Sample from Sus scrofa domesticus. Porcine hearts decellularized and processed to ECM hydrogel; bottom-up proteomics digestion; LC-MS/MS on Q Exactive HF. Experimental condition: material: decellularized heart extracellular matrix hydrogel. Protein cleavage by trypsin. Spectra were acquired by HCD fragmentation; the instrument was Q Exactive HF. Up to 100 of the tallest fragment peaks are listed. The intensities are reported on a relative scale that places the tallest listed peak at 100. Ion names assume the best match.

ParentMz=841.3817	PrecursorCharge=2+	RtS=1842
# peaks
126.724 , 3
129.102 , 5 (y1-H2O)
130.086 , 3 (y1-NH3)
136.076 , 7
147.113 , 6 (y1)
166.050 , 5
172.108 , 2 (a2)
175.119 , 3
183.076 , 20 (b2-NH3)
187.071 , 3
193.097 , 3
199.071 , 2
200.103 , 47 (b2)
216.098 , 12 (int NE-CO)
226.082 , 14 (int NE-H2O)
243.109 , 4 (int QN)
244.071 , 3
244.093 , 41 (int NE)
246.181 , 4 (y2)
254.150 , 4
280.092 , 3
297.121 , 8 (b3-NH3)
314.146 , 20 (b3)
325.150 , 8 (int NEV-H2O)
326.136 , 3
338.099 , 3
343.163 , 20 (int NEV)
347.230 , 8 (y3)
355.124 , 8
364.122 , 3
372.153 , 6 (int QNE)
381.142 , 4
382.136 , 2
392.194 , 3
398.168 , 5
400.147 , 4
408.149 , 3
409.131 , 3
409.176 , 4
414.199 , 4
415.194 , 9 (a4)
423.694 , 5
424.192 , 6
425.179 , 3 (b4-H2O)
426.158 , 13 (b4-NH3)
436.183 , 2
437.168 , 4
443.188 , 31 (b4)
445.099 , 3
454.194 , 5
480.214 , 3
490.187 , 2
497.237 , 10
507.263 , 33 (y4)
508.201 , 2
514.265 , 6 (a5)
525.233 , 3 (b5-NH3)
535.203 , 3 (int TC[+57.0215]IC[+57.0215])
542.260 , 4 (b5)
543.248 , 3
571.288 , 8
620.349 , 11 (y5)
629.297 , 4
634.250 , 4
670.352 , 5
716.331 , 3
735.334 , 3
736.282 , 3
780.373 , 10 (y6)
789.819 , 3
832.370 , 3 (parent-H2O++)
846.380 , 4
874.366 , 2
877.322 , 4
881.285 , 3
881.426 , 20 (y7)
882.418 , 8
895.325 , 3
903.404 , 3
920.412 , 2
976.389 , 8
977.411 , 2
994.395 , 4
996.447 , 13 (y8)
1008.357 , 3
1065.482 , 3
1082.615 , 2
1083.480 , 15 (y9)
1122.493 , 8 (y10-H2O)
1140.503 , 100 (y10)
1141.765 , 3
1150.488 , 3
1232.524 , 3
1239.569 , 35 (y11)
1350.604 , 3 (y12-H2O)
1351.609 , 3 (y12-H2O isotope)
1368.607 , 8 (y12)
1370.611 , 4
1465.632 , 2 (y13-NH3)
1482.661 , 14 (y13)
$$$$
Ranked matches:
* AQNEVGSDTC[+57.0215]IC[+57.0215]TVK - near certain, 99%
Elemental formula: C66H112N20O27S2
Precursor error: +2.5 ppm
Intensity explained: 72%
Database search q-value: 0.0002
Order not shown by the fragments: A1-Q2